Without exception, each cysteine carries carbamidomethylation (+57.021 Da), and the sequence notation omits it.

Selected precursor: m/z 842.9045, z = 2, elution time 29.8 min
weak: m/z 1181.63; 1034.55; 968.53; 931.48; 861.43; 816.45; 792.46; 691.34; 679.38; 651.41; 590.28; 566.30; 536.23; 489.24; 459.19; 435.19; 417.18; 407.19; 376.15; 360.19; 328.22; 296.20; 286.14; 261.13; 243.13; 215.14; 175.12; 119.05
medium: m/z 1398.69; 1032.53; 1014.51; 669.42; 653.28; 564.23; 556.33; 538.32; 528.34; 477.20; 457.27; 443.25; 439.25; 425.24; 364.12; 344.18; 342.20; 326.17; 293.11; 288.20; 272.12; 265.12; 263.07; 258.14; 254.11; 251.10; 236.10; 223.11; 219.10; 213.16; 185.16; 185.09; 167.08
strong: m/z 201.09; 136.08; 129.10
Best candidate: VIETLLM(ox)DTPSSYEA (very high, 99%)
Modified residues: oxidation on M7 | Theoretical neutral mass: 1683.7913 Da | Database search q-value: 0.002 | Organism: Homo sapiens | Precursor neutral mass: 1683.794 Da | Peptide ends: one end was not made by the enzyme
Labelled peaks: {"y2": 219.10, "y6": 653.28, "b2": 213.16, "b3": 342.20, "b4": 443.25, "b5": 556.33, "b6": 669.42, "b7": 816.45, "b8": 931.48, "b9": 1032.53, "y2-H2O": 201.09, "b4-H2O": 425.24, "b5-H2O": 538.32, "b6-H2O": 651.41, "b9-CH4SO": 968.53, "b9-H2O": 1014.51, "a2": 185.16, "a5": 528.34, "internal PS-H2O": 167.08, "internal PS": 185.09, "internal TL": 215.14, "internal SY-CO": 223.11, "internal IE": 243.13, "internal SY": 251.10, "internal PSS-H2O": 254.11, "internal LM(ox)": 261.13, "internal M(ox)D": 263.07, "internal YE-CO": 265.12, "internal PSS": 272.12, "internal TPS": 286.14, "internal YE": 293.11, "internal IET-H2O": 326.17, "internal TLL": 328.22, "internal IET": 344.18, "internal M(ox)DT": 364.12, "internal LM(ox)D": 376.15, "internal PSSY": 435.19, "internal IETL": 457.27, "internal LM(ox)DT": 477.20, "internal LLM(ox)D": 489.24, "internal PSSYE": 564.23, "imm(Y)": 136.08}

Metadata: Taxonomy: Homo sapiens. Conditions of this sample: material: sputum. The digesting enzyme was trypsin. The instrument was Q Exactive HF.